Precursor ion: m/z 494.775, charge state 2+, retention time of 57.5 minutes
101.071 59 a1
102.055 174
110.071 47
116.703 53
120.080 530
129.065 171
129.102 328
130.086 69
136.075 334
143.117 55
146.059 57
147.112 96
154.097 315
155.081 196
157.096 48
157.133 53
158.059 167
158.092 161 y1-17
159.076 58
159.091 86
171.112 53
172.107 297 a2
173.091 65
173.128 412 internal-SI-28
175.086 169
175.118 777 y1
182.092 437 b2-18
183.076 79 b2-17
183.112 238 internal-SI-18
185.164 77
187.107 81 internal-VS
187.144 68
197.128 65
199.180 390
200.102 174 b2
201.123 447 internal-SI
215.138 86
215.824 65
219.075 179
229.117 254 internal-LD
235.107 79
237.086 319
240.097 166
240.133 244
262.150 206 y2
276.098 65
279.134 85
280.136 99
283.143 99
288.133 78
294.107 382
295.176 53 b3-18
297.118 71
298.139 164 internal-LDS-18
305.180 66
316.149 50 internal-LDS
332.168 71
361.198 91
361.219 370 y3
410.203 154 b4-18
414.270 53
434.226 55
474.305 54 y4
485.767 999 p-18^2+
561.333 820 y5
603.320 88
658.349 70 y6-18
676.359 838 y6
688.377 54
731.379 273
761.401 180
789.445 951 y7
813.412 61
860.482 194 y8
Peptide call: QALDSIVSR 0.99
Molecular formula: C41H73N13O15 | Calculated mass: 987.5349 Da | Matched intensity: 55% | Backbone bonds with an ion: 8 of 8 | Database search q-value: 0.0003 | Stretches of unproven order: none

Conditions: Proteolytic enzyme: trypsin. Instrument = Q Exactive HF.